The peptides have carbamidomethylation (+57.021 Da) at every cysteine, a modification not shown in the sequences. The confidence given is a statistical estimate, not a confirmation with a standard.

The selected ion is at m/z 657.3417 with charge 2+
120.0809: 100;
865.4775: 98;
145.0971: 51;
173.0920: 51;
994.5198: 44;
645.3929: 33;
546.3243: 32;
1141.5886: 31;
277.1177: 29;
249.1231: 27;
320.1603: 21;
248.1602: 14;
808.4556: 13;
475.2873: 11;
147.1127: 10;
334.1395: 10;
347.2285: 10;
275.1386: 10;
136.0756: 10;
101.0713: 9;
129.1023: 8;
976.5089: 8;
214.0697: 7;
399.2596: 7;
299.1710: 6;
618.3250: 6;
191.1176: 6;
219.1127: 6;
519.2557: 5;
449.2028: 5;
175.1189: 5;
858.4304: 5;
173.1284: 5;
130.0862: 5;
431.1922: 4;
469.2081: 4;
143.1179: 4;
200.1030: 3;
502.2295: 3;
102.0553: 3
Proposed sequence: TAFEYGIGLNTK
Conf.: likely, 70%
Alternative assignments: TAFYEGIGLNTK, long shot, 5%; another sequence or form, long shot, 25%
Measured neutral mass: 1312.669 Da
Fragment matches (first sequence):
120.0809: 100 [immonium F];
865.4775: 98 [y8];
145.0971: 51 [a2];
173.0920: 51 [b2];
994.5198: 44 [y9];
645.3929: 33 [y6];
546.3243: 32 [unassigned];
1141.5886: 31 [y10];
277.1177: 29 [internal FE];
249.1231: 27 [internal FE-CO];
320.1603: 21 [b3];
248.1602: 14 [y2];
808.4556: 13 [unassigned];
475.2873: 11 [y4];
147.1127: 10 [y1];
334.1395: 10 [unassigned];
347.2285: 10 [unassigned];
275.1386: 10 [unassigned];
136.0756: 10 [immonium Y];
101.0713: 9 [unassigned];
129.1023: 8 [y1-H2O];
976.5089: 8 [y9-H2O];
214.0697: 7 [unassigned];
399.2596: 7 [unassigned];
299.1710: 6 [unassigned];
618.3250: 6 [unassigned];
191.1176: 6 [internal AF-CO];
219.1127: 6 [internal AF];
519.2557: 5 [unassigned];
449.2028: 5 [b4];
175.1189: 5 [unassigned];
858.4304: 5 [unassigned];
173.1284: 5 [unassigned];
130.0862: 5 [y1-NH3];
431.1922: 4 [b4-H2O];
469.2081: 4 [unassigned];
143.1179: 4 [unassigned];
200.1030: 3 [unassigned];
502.2295: 3 [unassigned];
102.0553: 3 [immonium E]

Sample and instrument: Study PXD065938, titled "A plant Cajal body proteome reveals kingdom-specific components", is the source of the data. Material from Nicotiana benthamiana was analysed. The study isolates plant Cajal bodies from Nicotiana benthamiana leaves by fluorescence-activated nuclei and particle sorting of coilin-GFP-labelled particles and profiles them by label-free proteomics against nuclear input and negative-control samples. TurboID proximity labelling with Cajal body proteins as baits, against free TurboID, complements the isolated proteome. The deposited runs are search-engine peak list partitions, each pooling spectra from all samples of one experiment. Sample details: material: leaf; extract: streptavidin-enriched biotinylated proteins; treatment: biotin labelling; method: Q Exactive HF, top7; pooled peak list. The enzyme used for digestion was trypsin. The software merged each recognised isotope cluster into one peak at charge 1.